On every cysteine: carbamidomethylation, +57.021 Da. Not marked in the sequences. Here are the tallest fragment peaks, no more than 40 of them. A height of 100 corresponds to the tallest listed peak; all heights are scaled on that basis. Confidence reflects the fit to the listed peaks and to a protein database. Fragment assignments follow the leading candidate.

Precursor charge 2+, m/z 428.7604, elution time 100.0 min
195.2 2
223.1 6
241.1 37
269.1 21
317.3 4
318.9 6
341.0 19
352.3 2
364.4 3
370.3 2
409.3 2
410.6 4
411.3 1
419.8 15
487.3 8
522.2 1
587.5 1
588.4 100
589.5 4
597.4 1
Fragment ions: 317.3 [y3 +GLK], 487.3 [y5 +GL], 588.4 [y6 +T], 269.1 [b2 +[+26.0157]-EI], 370.3 [b3 +T], 597.4 [b6 +GLG], 352.3 [b3-H2O], 241.1 [a2], 419.8 [p-H2O^2+], 589.5 [y6 M+1]
Possible identities:
1. [+26.0157]-EITGLGLK - fairly high, 85%
PTMs: an acetaldehyde adduct on the N-terminus
Calculated monoisotopic mass: 855.5066 Da
Precursor mass error: -0.4 ppm
Explained intensity: 80%
Backbone bonds with an ion: 4 of 7
Protein: Large ribosomal subunit protein bL12 (rplL, P02394)
Residues: 77-84
Species: Bacillus subtilis
Measured neutral mass: 855.506 Da
Order not shown by the fragments: E1-I2, G4-L5, L7-K8

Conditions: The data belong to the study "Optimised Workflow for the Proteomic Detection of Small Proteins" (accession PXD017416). Sample from Bacillus subtilis subsp. subtilis str. 168. The sample: strain: 168 trp+; material: cells; extract: trypsin digest; method: LTQ Orbitrap Elite, CID. The proteins underwent trypsin digestion. Fragmentation mode: CID. Fragment masses are of low resolution, good to about 0.5 m/z.